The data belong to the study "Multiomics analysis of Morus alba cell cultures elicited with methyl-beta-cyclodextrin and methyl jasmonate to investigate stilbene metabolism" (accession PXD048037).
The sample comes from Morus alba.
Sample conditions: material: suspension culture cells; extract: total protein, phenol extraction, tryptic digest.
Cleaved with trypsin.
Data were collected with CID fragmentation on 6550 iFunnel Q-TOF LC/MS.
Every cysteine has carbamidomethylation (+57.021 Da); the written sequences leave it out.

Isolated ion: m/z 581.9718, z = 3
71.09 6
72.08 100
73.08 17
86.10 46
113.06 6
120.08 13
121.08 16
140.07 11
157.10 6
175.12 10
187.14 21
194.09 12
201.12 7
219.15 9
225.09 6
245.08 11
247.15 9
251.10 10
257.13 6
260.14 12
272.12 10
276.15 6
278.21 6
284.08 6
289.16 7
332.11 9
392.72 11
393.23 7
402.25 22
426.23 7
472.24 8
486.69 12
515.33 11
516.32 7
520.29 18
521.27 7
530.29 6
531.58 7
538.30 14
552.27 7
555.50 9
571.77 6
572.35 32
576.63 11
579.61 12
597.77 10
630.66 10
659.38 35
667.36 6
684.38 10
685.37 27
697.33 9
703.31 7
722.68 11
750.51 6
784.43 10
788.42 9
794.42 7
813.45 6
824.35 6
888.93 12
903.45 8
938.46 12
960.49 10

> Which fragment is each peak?
72.08 [immonium V]; 86.10 [immonium L/I]; 120.08 [immonium F]; 175.12 [y1]; 245.08 [internal-DE]; 272.12 [internal-VGD]; 289.16 [y2]; 332.11 [internal-DES]; 392.72 [b7++]; 402.25 [y3]; 472.24 [y9-NH3++]; 515.33 [y4]; 520.29 [b5-H2O]; 521.27 [y10-H2O++]; 538.30 [b5]; 572.35 [y5]; 659.38 [y6]; 667.36 [b6-H2O]; 685.37 [b6]; 784.43 [b7]; 788.42 [y7]; 903.45 [y8]; 938.46 [b9-H2O]; 960.49 [y9]

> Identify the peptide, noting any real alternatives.
HTISVFVGDESGIINR (0.99)